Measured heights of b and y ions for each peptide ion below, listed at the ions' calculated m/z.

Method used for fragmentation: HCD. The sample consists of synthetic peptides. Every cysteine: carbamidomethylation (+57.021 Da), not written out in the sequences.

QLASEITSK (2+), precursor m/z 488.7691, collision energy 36
147.113, 36.7 <y1> / 234.145, 70.0 <y2> / 242.150, 8.8 <b2> / 313.187, 6.9 <b3> / 335.193, 100.0 <y3> / 448.277, 46.8 <y4> / 577.319, 34.2 <y5> / 664.351, 74.6 <y6> / 735.388, 75.8 <y7> / 848.472, 6.5 <y8>

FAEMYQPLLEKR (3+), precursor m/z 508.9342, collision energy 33
152.111, 0.4 <y2^2+> / 175.119, 7.2 <y1> / 219.113, 21.6 <b2> / 273.174, 0.7 <y4^2+> / 303.214, 12.9 <y2> / 329.716, 0.5 <y5^2+> / 348.155, 11.4 <b3> / 378.242, 14.0 <y6^2+> / 432.257, 7.4 <y3> / 442.272, 1.1 <y7^2+>
479.196, 3.7 <b4> / 523.803, 5.0 <y8^2+> / 545.341, 15.4 <y4> / 589.324, 6.5 <y9^2+> / 642.259, 2.0 <b5> / 653.845, 6.0 <y10^2+> / 658.425, 7.5 <y5> / 689.363, 5.5 <y11^2+> / 755.477, 100.0 <y6> / 770.318, 1.8 <b6>
883.536, 11.9 <y7> / 1046.599, 8.7 <y8> / 1177.640, 1.5 <y9>

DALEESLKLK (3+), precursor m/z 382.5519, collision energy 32
147.113, 100.0 <y1> / 187.071, 37.3 <b2> / 260.197, 60.0 <y2> / 294.708, 9.7 <y5^2+> / 388.292, 34.3 <y3> / 423.750, 4.7 <y7^2+> / 480.292, 8.8 <y8^2+> / 500.271, 4.0 <b9^2+> / 501.376, 12.6 <y4> / 588.408, 44.6 <y5>
717.451, 49.1 <y6> / 846.493, 31.4 <y7>

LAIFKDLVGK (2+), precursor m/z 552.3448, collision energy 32
147.113, 12.7 <y1> / 185.128, 60.8 <b2> / 204.134, 43.3 <y2> / 298.213, 17.5 <b3> / 303.203, 11.4 <y3> / 330.208, 2.2 <y6^2+> / 403.742, 20.3 <y7^2+> / 416.287, 13.3 <y4> / 445.281, 2.6 <b4> / 460.284, 60.4 <y8^2+>
495.803, 59.0 <y9^2+> / 531.314, 25.9 <y5> / 573.376, 0.9 <b5> / 659.409, 47.9 <y6> / 688.403, 13.8 <b6> / 801.487, 8.1 <b7> / 806.477, 100.0 <y7> / 900.555, 6.9 <b8> / 919.561, 46.8 <y8> / 957.577, 2.2 <b9>
990.598, 19.1 <y9>

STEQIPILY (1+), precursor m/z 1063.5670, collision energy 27
189.087, 2.1 <b2> / 295.165, 20.2 <y2> / 318.130, 4.2 <b3> / 446.188, 44.1 <b4> / 505.302, 100.0 <y4> / 559.272, 30.9 <b5> / 618.386, 7.1 <y5> / 656.325, 8.2 <b6> / 769.409, 13.5 <b7> / 882.493, 9.6 <b8>

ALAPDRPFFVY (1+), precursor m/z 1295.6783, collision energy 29
185.128, 1.7 <b2> / 256.166, 1.7 <b3> / 428.218, 1.3 <y3> / 624.346, 50.7 <b6> / 672.339, 15.5 <y5> / 828.440, 100.0 <y6> / 868.468, 4.2 <b8> / 943.467, 1.0 <y7> / 1015.536, 7.5 <b9> / 1040.520, 11.4 <y8>
1111.557, 5.6 <y9> / 1114.604, 28.1 <b10> / 1224.641, 1.1 <y10>

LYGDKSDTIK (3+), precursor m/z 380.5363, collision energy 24
147.113, 20.0 <y1> / 260.197, 2.9 <y2> / 277.155, 4.6 <b2> / 282.155, 0.2 <y5^2+> / 289.153, 0.1 <b5^2+> / 334.176, 0.2 <b3> / 346.203, 10.8 <y6^2+> / 361.245, 8.2 <y3> / 390.182, 0.1 <b7^2+> / 403.716, 7.6 <y7^2+>
432.227, 92.1 <y8^2+> / 440.706, 0.2 <b8^2+> / 449.203, 0.2 <b4> / 476.271, 2.5 <y4> / 497.248, 0.1 <b9^2+> / 513.759, 100.0 <y9^2+> / 563.304, 13.4 <y5> / 577.298, 0.2 <b5> / 664.330, 0.1 <b6> / 691.398, 4.1 <y6>
779.357, 0.2 <b7> / 806.425, 2.2 <y7> / 863.447, 4.1 <y8> / 880.405, 3.8 <b8>

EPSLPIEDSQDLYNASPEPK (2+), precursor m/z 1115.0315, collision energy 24
227.103, 20.1 <b2> / 244.166, 87.9 <y2> / 314.135, 17.9 <b3> / 427.219, 25.8 <b4> / 470.261, 100.0 <y4> / 524.271, 10.2 <b5> / 557.293, 78.6 <y5> / 628.330, 26.7 <y6> / 637.356, 48.3 <b6> / 742.373, 53.4 <y7>
766.398, 41.6 <b7> / 881.425, 8.1 <b8> / 901.926, 28.7 <y16^2+> / 905.436, 39.7 <y8> / 968.457, 9.1 <b9> / 1018.520, 24.3 <y9> / 1096.516, 9.2 <b10> / 1133.547, 28.3 <y10> / 1211.543, 12.1 <b11> / 1261.606, 18.3 <y11>
1324.627, 12.0 <b12> / 1348.638, 42.6 <y12> / 1463.665, 59.3 <y13> / 1487.690, 8.1 <b13> / 1592.708, 55.8 <y14> / 1802.844, 32.4 <y16>

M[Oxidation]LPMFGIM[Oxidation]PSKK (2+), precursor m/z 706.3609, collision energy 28
147.113, 3.3 <y1> / 261.127, 24.6 <b2> / 275.208, 1.1 <y2> / 358.180, 4.0 <b3> / 362.240, 0.7 <y3> / 459.293, 10.6 <y4> / 462.255, 1.7 <y8^2+> / 489.220, 2.2 <b4> / 527.775, 1.6 <y9^2+> / 576.301, 100.0 <y10^2+>
606.328, 4.8 <y5> / 632.843, 2.1 <y11^2+> / 636.288, 3.7 <b5> / 693.310, 4.5 <b6> / 719.412, 2.2 <y6> / 776.433, 13.0 <y7> / 806.394, 1.5 <b7> / 923.502, 16.4 <y8> / 953.429, 2.1 <b8> / 1054.542, 4.5 <y9>
1151.595, 60.9 <y10> / 1264.679, 0.6 <y11> / 1265.609, 0.8 <b11>

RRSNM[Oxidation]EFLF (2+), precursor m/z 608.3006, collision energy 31
166.086, 55.1 <y1> / 279.170, 53.4 <y2> / 313.210, 18.2 <b2> / 395.685, 95.2 <b6^2+> / 469.219, 68.0 <b7^2+> / 525.761, 100.0 <b8^2+>

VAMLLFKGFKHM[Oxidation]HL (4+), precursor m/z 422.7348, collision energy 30
132.102, 28.1 <y1> / 171.113, 26.8 <b2> / 185.090, 3.0 <y4^3+> / 269.161, 42.1 <y2> / 277.131, 6.5 <y4^2+> / 302.153, 4.0 <b3> / 341.179, 1.1 <y5^2+> / 387.539, 1.7 <y9^3+> / 414.713, 1.0 <y6^2+> / 415.237, 2.0 <b4>
416.196, 15.2 <y3> / 425.234, 6.9 <y10^3+> / 443.224, 10.3 <y7^2+> / 462.929, 18.4 <y11^3+> / 506.609, 11.8 <y12^3+> / 507.271, 41.9 <y8^2+> / 530.288, 7.0 <y13^3+> / 553.255, 20.0 <y4> / 568.338, 1.6 <b10^2+> / 580.805, 75.0 <y9^2+>
637.347, 100.0 <y10^2+> / 681.350, 7.8 <y5> / 693.889, 87.3 <y11^2+> / 759.410, 8.6 <y12^2+> / 828.419, 4.4 <y6> / 885.440, 28.4 <y7> / 1013.535, 6.1 <y8> / 1160.603, 4.0 <y9>